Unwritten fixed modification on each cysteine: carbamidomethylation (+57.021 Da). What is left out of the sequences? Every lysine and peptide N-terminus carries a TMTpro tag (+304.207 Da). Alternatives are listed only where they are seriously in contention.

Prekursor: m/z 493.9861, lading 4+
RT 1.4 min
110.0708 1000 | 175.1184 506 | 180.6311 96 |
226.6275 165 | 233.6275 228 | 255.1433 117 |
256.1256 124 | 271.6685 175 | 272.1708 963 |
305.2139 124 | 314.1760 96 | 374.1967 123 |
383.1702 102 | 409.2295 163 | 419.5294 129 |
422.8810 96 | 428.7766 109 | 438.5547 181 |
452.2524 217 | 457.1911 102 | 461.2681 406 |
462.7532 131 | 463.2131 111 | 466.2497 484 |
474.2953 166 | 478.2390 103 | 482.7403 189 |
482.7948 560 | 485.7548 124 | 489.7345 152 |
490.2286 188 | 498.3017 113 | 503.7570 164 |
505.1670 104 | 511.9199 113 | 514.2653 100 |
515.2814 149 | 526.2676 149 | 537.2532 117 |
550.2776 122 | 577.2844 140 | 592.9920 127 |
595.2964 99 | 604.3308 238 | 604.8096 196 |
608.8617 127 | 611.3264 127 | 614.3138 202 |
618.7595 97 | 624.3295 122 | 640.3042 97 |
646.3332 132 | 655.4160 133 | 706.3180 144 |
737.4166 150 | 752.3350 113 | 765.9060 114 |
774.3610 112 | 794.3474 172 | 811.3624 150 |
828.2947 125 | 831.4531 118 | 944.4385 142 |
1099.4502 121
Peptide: M(ox)ATLHCQESEGHPR
Reliability: 99%
Mods: oxidation on M1
Bonds covered: 10 of 13
Source protein: Junctional adhesion molecule C (JAM3, Q9BX67)
Residues: 155-168
Species: Homo sapiens
Neutral mass: 1971.915 Da
Peak labels: imm. H (110.0708) | y1 (175.1184) | y4++ (233.6275) | y2-NH3 (255.1433) | y2 (272.1708) | cleaved tag (305.2139) | y3 (409.2295) | b1 (452.2524) | y4 (466.2497) | p-NH3++++ (489.7345) | internal CQES (505.1670) | y5-H2O (577.2844) | y5 (595.2964) | y10++ (618.7595) | b3 (624.3295) | b4 (737.4166) | y13-H2O++ (752.3350) | y7-NH3 (794.3474) | y7 (811.3624) | y9 (1099.4502)

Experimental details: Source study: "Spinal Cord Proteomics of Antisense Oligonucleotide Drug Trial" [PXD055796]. The sample derives from Homo sapiens. Sample details: run type: fraction series; material: spinal cord tissue; extract: high-pH reversed-phase peptide fraction; fraction: 62. Enzyme used for proteolysis: trypsin. Setup: Orbitrap Astral, HCD.